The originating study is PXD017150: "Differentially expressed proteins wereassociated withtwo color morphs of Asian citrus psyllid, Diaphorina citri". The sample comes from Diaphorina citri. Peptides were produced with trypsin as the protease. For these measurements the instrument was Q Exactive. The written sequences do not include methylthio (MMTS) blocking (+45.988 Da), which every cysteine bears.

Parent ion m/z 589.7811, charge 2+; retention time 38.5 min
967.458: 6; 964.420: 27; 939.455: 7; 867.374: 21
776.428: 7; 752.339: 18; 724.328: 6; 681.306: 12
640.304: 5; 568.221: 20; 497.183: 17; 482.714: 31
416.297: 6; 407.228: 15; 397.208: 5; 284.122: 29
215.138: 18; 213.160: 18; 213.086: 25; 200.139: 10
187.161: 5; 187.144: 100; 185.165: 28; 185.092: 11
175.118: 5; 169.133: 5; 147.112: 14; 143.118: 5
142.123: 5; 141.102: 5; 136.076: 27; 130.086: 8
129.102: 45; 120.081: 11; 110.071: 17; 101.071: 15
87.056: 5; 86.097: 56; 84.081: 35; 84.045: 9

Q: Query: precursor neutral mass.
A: It comes to 1177.548 Da, via (m/z − 1.00728) × 2.

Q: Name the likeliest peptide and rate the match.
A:
* TIPDALAGGCSK 0.99

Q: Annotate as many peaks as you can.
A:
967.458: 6 ?; 964.420: 27 y10; 939.455: 7 ?; 867.374: 21 y9
776.428: 7 ?; 752.339: 18 y8; 724.328: 6 ?; 681.306: 12 y7
640.304: 5 ?; 568.221: 20 y6; 497.183: 17 y5; 482.714: 31 y10²⁺
416.297: 6 ?; 407.228: 15 ?; 397.208: 5 internal IPDA; 284.122: 29 internal PDA
215.138: 18 b2; 213.160: 18 ?; 213.086: 25 internal PD; 200.139: 10 ?
187.161: 5 ?; 187.144: 100 a2; 185.165: 28 ?; 185.092: 11 internal PD-CO
175.118: 5 ?; 169.133: 5 ?; 147.112: 14 y1; 143.118: 5 ?
142.123: 5 ?; 141.102: 5 ?; 136.076: 27 ?; 130.086: 8 y1-NH3
129.102: 45 y1-H2O; 120.081: 11 ?; 110.071: 17 ?; 101.071: 15 ?
87.056: 5 ?; 86.097: 56 Imm-L/I; 84.081: 35 Imm-K-NH3; 84.045: 9 ?

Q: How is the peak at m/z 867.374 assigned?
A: m/z 867.374 represents y9, namely the last 9 residues (DALAGGCSK), charge 1+.

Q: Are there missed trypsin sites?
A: Missed cleavages: none.

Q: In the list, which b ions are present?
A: b2.

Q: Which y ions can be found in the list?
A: y1, y5, y6, y7, y8, y9 and y10.